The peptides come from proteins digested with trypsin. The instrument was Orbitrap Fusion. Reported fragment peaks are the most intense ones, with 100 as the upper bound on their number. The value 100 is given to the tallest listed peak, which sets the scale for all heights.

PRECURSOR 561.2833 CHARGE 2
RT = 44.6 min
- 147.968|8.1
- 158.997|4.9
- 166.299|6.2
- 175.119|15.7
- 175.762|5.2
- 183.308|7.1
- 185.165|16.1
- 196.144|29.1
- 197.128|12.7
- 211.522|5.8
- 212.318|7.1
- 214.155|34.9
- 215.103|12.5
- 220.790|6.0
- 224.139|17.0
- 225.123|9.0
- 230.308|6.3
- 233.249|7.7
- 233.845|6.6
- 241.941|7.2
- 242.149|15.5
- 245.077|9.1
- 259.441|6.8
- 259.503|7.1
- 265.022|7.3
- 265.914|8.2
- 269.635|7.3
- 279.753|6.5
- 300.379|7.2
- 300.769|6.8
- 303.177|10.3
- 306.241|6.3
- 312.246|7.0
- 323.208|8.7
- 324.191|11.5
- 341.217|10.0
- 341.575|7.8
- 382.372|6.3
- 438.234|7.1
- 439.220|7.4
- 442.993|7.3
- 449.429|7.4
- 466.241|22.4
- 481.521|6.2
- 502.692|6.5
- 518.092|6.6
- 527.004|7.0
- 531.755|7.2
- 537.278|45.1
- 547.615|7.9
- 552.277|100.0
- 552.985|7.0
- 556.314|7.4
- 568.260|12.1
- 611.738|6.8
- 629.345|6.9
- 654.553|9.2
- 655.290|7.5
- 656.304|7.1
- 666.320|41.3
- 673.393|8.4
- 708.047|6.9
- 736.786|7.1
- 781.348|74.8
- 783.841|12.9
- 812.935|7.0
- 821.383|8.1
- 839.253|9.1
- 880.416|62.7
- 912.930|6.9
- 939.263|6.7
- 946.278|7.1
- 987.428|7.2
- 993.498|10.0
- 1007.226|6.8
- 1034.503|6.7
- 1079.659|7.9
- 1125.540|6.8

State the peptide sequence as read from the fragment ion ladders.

The neutral mass calculated from the precursor m/z 561.2833 and charge 2+ is 1120.552 Da.

y ladder as read from the C-terminus, with water plus a proton (19.018) as the base:
y1 175.119: +156.101 = R
y2 303.177: +128.058 = Q
y3 466.241: +163.064 = Y
y4 537.278: +71.037 = A
y5 666.320: +129.042 = E
y6 781.348: +115.028 = D
y7 880.416: +99.068 = V
y8 993.498: +113.082 = L/I
How far from the last y ion to MH+? 128.06 = Q

b-ion series, N-terminus onward, starting at 1.007 (a proton):
b2 242.149: +241.142 = maybe L/I + Q; order not shown
b3 341.217: +99.068 = V

The peptide matched here is QLVDEAYQR; its mass is calculated as 1120.551 Da. The mass differences alone cannot distinguish L from I.

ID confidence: 99%
Marked peaks: 175.12 y1, 214.16 a2, 215.10 VD internal, 224.14 b2-18, 225.12 b2-17, 242.15 b2, 245.08 DE internal, 303.18 y2, 323.21 b3-18, 324.19 b3-17, 341.22 b3, 438.23 b4-18, 439.22 b4-17, 466.24 y3, 537.28 y4, 552.28 parent-18^2, 568.26 b5-17, 666.32 y5, 781.35 y6, 880.42 y7, 993.50 y8